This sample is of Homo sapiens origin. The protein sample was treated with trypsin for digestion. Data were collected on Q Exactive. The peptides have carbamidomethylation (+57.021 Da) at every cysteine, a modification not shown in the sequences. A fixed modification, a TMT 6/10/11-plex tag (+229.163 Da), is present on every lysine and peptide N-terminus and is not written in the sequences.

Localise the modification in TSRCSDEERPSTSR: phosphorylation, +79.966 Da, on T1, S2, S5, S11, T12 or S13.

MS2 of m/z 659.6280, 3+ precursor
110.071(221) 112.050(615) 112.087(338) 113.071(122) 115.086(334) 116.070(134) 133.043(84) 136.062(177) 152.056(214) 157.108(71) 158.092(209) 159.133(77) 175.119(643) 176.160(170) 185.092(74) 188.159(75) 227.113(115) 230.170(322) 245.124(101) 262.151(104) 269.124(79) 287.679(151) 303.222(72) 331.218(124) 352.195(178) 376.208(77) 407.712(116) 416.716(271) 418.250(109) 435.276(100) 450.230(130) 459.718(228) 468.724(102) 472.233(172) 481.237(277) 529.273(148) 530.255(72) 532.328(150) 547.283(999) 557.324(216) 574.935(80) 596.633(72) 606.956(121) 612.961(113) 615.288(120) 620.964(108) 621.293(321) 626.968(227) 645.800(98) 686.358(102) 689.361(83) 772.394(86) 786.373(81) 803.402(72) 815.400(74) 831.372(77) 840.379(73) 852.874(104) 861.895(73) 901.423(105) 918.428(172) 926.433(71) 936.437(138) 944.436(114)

Looking at b3++ at 287.679 and b2 at 418.250, the match is with S5, not with S2. Putting the modification on S5 matches b3++ at 287.679, b1 at 331.218 and b2 at 418.250; putting it on T1 does not. A modification at S5 accounts for y7++ at 416.716, y8++ at 481.237 and y5 at 547.283, whereas one at S11 does not. site: S5 | peptide: TSRCS[Phospho]DEERPSTSR.

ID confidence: firm, 98%
Fragment matches: immonium R-NH3 = 112.087; immonium C(cam) = 133.043; y1-H2O = 157.108; y1-NH3 = 158.092; y1 = 175.119; internal PS = 185.092; cleaved tag = 230.170; y2-NH3 = 245.124; y2 = 262.151; b3++ = 287.679; a1 = 303.222; b1 = 331.218; y6++ = 352.195; y7-H2O++ = 407.712; y7++ = 416.716; b2 = 418.250; y4 = 450.230; b6-H3PO4++ = 459.718; y8-H2O++ = 472.233; y8++ = 481.237; y5-H2O = 529.273; y5-NH3 = 530.255; y5 = 547.283; b3-NH3 = 557.324; parent-H3PO4+++ = 626.968; y6-NH3 = 686.358; b5-H3PO4 = 803.402; y7-NH3 = 815.400; b6-H3PO4 = 918.428; y8-NH3 = 944.436